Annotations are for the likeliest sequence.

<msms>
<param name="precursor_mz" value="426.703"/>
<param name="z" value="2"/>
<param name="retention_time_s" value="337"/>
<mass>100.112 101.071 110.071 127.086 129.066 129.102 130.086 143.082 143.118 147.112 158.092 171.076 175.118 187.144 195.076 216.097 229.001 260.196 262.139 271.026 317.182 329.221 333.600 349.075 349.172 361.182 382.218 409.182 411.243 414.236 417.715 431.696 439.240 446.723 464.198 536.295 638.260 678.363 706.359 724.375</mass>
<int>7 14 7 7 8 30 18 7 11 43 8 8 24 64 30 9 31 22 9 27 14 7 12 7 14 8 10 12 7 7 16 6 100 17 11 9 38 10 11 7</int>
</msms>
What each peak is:
129.102,y1-H2O
130.086,y1-NH3
147.112,y1
187.144,a2
262.139,y2
349.172,y3
464.198,y4
638.260,y6
Best match: TLSSN(deam)SDK
Confidence: 99%
Mods: deamidation on N5
Theoretical neutral mass: 851.3872 Da
Explained intensity: 32%
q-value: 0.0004
Organism: Homo sapiens

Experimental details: The sample was prepared from Homo sapiens. The proteins were cleaved with trypsin. Measured on Orbitrap Fusion Lumos (HCD).